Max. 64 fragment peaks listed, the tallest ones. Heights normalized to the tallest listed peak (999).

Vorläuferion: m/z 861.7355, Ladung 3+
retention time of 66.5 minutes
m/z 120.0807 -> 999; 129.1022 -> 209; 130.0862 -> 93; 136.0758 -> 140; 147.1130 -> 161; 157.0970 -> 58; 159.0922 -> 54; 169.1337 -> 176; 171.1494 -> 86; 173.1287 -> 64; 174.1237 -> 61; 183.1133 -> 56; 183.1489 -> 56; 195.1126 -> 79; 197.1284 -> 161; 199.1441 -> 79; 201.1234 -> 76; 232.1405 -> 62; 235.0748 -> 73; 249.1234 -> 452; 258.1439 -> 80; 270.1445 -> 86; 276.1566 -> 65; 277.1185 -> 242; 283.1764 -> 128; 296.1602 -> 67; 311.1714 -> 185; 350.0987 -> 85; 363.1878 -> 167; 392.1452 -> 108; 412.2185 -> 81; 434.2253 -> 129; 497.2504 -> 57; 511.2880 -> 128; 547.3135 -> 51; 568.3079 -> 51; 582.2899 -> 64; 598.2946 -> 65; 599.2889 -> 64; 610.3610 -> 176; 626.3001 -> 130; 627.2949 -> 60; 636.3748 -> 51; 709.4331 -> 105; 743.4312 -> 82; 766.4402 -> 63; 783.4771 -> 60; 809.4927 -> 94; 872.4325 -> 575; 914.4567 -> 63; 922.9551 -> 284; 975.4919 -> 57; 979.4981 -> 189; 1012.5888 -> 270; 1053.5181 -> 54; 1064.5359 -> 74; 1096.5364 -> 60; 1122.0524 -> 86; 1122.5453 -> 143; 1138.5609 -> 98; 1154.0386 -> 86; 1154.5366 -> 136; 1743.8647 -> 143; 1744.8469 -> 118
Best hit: FEDSM[+15.9949]LTPEEIERWEQLASEK
Chance of being right: 99%
Formula: C112H171N27O41S; Calculated monoisotopic mass: 2582.1846 Da; Error: +0.0 ppm; Explained intensity: 56%; Cleavages seen: 10 of 20; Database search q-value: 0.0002; Order not fixed by the main ion series: F1-E2, S4-M5, P8-Q16
Interpreted peaks: 147.1130 is y1; 276.1566 is y2; 363.1878 is y3; 434.2253 is y4; 547.3135 is y5; 1743.8647 is y14; 872.4325 is y14(2+); 922.9551 is y15(2+); 979.4981 is y16(2+); 1096.5364 is y18(2+); 1154.0386 is y19(2+); 277.1185 is b2; 392.1452 is b3; 1154.5366 is b19(2+); 129.1022 is y1-18; 130.0862 is y1-17; 258.1439 is y2-18; 1064.5359 is y18-64(2+); 1122.0524 is y19-64(2+); 249.1234 is a2; 235.0748 is int. SM[+15.9949]; 120.0807 is F immonium; 159.0922 is W immonium; 1122.5453 is y19-64(2+) isotope

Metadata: The sample: organism: Metallosphaera javensis; material: whole cells; treatment: none (host monoculture). Proteins were proteolysed with trypsin. Note that the data were acquired on Orbitrap Exploris 480 with HCD fragmentation.